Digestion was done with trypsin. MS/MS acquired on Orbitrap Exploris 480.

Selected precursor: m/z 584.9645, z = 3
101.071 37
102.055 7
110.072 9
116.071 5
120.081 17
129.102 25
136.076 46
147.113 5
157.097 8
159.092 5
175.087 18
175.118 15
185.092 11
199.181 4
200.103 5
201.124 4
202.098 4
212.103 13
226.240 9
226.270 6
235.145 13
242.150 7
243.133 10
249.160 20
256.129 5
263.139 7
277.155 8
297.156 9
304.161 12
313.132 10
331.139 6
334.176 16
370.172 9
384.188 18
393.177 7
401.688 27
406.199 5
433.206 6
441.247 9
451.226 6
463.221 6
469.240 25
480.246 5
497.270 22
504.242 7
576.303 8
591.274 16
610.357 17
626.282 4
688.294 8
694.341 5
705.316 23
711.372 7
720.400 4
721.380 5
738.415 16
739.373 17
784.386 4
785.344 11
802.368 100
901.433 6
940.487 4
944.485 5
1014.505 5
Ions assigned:
102.06: immonium E
136.08: immonium Y
175.12: y1
212.10: internal-PN
243.13: internal-LE
249.16: a2
277.16: b2
304.16: y2
334.18: b3
370.17: internal-PNSA
393.18: y7-NH3^2+
401.69: y7^2+
406.20: internal-YLE
433.21: y3
451.23: y8^2+
463.22: internal-GYLE
504.24: y4
591.27: y5
688.29: y6-NH3
705.32: y6
711.37: a6
739.37: b6
785.34: y7-NH3
802.37: y7
901.43: y8
Sequence: YLGYLEIVPNSAEER
Estimated probability: 99%
PTMs: none
Molecular formula: C79H121N19O26
Share of listed intensity explained: 51%
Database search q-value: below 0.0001
Measured neutral mass: 1751.872 Da
Order not shown by the fragments: Y1-L2, Y4-E6